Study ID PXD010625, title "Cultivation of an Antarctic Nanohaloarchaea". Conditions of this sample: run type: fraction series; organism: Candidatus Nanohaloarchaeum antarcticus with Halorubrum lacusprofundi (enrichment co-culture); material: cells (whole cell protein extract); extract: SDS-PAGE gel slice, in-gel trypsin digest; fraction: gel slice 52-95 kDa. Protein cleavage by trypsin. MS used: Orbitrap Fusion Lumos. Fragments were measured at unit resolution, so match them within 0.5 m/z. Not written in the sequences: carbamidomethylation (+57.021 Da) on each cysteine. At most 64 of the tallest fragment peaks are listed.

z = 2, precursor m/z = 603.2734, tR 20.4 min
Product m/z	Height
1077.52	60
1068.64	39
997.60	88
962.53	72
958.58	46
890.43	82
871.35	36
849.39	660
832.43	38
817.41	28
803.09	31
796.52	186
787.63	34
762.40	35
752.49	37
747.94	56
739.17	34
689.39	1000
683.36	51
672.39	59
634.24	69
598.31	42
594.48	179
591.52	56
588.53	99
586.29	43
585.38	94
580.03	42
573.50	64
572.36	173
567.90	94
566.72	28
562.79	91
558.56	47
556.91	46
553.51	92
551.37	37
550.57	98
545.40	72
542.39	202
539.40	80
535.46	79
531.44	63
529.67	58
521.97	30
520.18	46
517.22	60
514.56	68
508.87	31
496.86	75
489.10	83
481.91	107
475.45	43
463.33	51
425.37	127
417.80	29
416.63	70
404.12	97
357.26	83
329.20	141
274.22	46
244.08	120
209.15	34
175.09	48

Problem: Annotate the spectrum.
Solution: y1 +R 175.09, y3 +CK 463.33, y5 +PE 689.39, y6 +C 849.39, y6^2 425.37, y7 +I 962.53, y7^2 481.91, y8 +D 1077.52, y8^2 539.40, y9^2 +G 567.90, b3 +AGD 244.08, b4 +I 357.26, b5 +C 517.22, y5-NH3 672.39, y6-NH3 832.43, a4 329.20, prec-H2O^2 594.48

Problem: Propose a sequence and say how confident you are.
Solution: AGDICPECKR (prob. 0.99)